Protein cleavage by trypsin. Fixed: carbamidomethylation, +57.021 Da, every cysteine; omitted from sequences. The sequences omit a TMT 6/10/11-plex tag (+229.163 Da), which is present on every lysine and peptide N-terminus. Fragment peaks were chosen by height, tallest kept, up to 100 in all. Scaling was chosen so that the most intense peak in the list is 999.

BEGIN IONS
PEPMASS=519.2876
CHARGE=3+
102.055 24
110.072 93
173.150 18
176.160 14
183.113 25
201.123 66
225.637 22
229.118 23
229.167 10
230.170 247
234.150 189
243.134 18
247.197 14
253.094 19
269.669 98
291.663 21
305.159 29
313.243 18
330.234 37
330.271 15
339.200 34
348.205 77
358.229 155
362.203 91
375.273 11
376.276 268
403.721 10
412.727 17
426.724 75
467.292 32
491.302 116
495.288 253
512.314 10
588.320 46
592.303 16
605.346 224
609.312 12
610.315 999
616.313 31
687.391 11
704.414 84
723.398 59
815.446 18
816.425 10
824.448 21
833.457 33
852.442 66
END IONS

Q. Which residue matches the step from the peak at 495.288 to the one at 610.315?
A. The peaks are 115.027 apart, matching aspartate (D) with residue mass 115.027.

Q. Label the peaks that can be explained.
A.
y(1) +K: 376.276
y(2) +D: 491.302
y(3) +N: 605.346
y(4) +V: 704.414
y(5) +E: 833.457
b(1) +Q: 358.229
b(2) +H: 495.288
b(3) +D: 610.315
b(4) +L: 723.398
b(4)(2+): 362.203
b(5) +E: 852.442
b(5)(2+): 426.724
y(3)-NH3: 588.320
y(4)-NH3: 687.391
y(5)-H2O: 815.446
y(5)-NH3: 816.425
b(3)-H2O: 592.303
a(1): 330.234
a(2): 467.292
a(5): 824.448
int DL-CO: 201.123
int DL: 229.118
int LE: 243.134
int HD: 253.094
Imm-E: 102.055
Imm-H: 110.072
tag ion: 230.170

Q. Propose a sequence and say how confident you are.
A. QHDLEVNDK, confident, 99%

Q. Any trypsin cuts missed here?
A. None present.

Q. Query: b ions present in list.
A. b1, b2, b3, b4 and b5.

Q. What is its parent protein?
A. 5'-AMP-activated protein kinase subunit beta-1 (PRKAB1, Q9Y478), residues 64 to 72.

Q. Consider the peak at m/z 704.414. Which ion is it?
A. The ion y(4) accounts for m/z 704.414: the last 4 residues (VNDK), charge 1+.